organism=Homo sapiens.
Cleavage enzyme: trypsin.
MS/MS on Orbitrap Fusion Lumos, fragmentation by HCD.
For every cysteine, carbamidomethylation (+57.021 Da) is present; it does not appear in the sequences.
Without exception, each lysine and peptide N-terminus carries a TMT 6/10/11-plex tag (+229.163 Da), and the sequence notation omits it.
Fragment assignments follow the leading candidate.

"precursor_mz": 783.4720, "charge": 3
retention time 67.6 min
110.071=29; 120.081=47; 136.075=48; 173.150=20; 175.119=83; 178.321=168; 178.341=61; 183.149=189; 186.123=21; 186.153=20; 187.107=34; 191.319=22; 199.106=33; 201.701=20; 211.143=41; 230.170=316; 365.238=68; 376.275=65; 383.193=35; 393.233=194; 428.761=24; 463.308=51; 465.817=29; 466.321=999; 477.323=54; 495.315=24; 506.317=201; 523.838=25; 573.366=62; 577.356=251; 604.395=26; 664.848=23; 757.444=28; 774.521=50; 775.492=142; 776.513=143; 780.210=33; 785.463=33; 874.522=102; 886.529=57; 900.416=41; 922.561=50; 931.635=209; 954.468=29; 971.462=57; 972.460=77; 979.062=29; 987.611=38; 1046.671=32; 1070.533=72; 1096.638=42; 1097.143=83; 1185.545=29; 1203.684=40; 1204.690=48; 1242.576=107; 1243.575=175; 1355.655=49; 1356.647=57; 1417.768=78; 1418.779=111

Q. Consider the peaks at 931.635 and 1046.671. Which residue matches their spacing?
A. Between the peaks lies a gap of 115.036, matching aspartate (D), for which the residue mass is 115.027.

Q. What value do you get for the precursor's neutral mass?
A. Evaluating 3 × (m/z − 1.00728) gives 2347.394 Da.

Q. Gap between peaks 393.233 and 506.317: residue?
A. The gap equals 113.084 and corresponds to leucine or isoleucine (L/I), which has a residue mass of 113.084.

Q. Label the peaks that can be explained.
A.
immonium Y	136.075
internal-PT	199.106
tag ion	230.170
a1	365.238
y1	376.275
b1	393.233
y4^2+	466.321
y2	477.323
b2	506.317
y5^2+	523.838
y6^2+	573.366
b3	577.356
b5-18	757.444
b6	874.522
y12^2+	886.529
y4	931.635
b7	987.611
y5	1046.671
b9	1203.684
b9 13C	1204.690
b11	1417.768
b11 13C	1418.779

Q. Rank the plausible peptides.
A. YIAPTVLTDVDPKTK
Estimated confidence: 0.99
Alternative assignments: -

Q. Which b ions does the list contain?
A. b1, b2, b3, b6, b7, b9 and b11.